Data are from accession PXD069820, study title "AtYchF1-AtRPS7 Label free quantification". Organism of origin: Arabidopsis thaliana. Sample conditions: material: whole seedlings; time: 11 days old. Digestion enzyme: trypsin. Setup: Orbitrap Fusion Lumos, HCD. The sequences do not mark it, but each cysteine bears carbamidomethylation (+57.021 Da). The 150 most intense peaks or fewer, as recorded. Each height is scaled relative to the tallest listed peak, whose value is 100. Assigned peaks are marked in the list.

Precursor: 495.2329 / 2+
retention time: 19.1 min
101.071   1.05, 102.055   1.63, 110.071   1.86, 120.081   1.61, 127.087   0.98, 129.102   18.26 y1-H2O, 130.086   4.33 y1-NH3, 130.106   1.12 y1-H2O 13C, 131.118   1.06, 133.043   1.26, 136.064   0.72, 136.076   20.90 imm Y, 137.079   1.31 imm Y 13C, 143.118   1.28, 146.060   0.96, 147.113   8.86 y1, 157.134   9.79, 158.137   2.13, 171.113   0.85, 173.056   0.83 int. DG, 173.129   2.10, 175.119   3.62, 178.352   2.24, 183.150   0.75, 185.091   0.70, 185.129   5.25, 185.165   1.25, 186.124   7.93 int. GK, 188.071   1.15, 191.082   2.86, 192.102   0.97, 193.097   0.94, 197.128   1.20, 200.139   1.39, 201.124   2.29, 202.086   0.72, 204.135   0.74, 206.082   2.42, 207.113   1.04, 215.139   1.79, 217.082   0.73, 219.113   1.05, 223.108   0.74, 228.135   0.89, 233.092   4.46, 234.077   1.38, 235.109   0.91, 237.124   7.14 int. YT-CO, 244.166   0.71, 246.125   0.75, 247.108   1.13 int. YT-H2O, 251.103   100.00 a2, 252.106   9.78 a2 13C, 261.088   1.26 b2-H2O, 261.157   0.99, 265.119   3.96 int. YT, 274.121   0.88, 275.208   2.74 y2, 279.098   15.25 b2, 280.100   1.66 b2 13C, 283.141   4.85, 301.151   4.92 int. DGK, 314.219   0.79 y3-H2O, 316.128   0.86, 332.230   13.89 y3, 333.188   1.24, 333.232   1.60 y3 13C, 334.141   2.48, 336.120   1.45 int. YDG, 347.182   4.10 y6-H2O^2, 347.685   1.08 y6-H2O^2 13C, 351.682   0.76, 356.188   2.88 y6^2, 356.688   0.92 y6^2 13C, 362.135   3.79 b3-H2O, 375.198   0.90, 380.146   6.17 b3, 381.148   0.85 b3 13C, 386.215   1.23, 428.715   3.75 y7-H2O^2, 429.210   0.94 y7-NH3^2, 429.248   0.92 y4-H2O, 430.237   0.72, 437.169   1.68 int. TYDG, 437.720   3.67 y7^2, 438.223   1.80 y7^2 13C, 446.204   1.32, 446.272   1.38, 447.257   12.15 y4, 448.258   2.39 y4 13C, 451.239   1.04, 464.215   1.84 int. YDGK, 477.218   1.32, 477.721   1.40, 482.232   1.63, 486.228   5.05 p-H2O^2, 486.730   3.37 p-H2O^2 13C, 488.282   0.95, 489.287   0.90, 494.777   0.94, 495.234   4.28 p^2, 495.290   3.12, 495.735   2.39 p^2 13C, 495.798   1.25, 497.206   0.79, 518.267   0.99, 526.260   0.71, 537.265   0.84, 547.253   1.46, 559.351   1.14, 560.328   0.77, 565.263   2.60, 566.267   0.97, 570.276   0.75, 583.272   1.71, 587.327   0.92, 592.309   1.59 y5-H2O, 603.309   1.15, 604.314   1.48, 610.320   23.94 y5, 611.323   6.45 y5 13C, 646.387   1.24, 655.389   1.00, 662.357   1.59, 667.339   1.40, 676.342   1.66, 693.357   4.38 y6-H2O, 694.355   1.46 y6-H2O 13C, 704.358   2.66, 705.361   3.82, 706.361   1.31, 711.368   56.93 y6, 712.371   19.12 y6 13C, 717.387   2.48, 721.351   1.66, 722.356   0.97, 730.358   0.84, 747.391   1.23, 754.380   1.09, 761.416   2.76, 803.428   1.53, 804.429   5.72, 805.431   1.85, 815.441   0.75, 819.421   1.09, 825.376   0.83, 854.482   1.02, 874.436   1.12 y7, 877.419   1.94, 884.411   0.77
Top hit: DYTYDGKK - 99%
Modifications: none; Intensity explained: 72%; Bond coverage: 7 of 7; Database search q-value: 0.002; Source protein: AT4G23670 protein (At4g23670, Q9SUR0); Position in protein: 59-66; Organism: Arabidopsis thaliana; Cleavage: one end was not made by the enzyme